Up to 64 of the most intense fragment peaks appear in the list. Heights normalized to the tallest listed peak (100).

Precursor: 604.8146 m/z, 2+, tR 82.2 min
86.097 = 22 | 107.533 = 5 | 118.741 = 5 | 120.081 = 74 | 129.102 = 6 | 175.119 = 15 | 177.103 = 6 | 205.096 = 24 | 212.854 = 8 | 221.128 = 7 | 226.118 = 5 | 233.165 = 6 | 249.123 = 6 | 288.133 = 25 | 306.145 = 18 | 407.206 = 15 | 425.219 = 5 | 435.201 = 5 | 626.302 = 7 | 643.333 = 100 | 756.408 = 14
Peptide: FGTFIPQGWR (99%)
Molecular formula: C59H81N15O13; Theoretical neutral mass: 1207.6138 Da; Mass error: +0.7 ppm; Share of listed intensity explained: 83%; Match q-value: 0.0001; Residues the ladder does not order: F1-G2, F4-I5, P6-W9
Marked peaks:
86.097 = 22 Imm-L/I | 107.533 = 5 ? | 118.741 = 5 ? | 120.081 = 74 Imm-F | 129.102 = 6 ? | 175.119 = 15 y1 | 177.103 = 6 a2 | 205.096 = 24 b2 | 212.854 = 8 ? | 221.128 = 7 internal TF-CO | 226.118 = 5 internal PQ | 233.165 = 6 ? | 249.123 = 6 internal TF | 288.133 = 25 b3-H2O | 306.145 = 18 b3 | 407.206 = 15 ? | 425.219 = 5 ? | 435.201 = 5 b4-H2O | 626.302 = 7 y5-NH3 | 643.333 = 100 y5 | 756.408 = 14 ?

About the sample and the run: The sample was taken from Microbacterium sp. LEw-1055. Sample details: strain: Viu22. The enzyme used for digestion was trypsin. Source instrument: Q Exactive HF.